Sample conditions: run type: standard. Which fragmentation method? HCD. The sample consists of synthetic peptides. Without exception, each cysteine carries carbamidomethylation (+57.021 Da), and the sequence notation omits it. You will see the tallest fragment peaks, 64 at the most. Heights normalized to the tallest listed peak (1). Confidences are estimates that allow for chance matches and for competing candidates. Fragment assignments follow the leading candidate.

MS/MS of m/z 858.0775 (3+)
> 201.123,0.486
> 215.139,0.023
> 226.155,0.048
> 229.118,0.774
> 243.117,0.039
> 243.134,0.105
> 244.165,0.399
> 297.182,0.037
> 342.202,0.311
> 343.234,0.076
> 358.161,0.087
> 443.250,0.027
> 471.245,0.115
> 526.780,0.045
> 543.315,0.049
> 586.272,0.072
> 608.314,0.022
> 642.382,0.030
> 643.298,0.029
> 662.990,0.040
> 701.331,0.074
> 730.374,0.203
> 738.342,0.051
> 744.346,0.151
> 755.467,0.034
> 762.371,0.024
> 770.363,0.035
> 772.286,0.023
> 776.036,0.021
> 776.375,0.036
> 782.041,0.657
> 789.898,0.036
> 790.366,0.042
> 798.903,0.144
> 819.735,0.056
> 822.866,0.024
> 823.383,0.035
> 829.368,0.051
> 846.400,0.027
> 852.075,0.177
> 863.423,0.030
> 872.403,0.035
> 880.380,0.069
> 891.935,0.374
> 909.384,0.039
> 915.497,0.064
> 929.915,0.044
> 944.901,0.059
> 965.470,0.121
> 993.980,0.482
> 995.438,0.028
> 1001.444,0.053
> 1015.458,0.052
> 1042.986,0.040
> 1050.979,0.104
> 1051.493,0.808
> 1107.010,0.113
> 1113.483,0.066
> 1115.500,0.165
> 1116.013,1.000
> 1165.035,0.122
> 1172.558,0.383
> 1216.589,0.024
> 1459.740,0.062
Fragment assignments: {"244.165": "y2", "343.234": "y3", "543.315": "y5", "642.382": "y6", "755.467": "y7", "915.497": "y8", "526.780": "y9^2", "608.314": "y10^2", "1459.740": "y12", "730.374": "y12^2", "798.903": "y13^2", "863.423": "y14^2", "891.935": "y15^2", "965.470": "y16^2", "993.980": "y17^2", "1051.493": "y18^2", "1116.013": "y19^2", "744.346": "y19^3", "1172.558": "y20^2", "782.041": "y20^3", "819.735": "y21^3", "229.118": "b2", "342.202": "b3", "471.245": "b4", "586.272": "b5", "643.298": "b6", "790.366": "b7", "1113.483": "b10", "829.368": "b14^2", "909.384": "b15^2", "1015.458": "b17^2", "1050.979": "b18^2", "1115.500": "b19^2", "1165.035": "b20^2", "226.155": "y2-H2O", "789.898": "y13-H2O^2", "1042.986": "y18-NH3^2", "1107.010": "y19-H2O^2", "201.123": "a2", "443.250": "a4", "762.371": "a7", "852.075": "precursor-H2O^3", "215.139": "LE-CO internal", "243.134": "LE internal", "358.161": "LED internal"}
Peptide matches:
* DLLEDGFGEHPFYHCLVAEVPK: 99%
Mods: only the fixed ones; Formula: C118H170N28O35S; Precursor mass error: +0.1 ppm; Backbone bonds with an ion: 19 of 21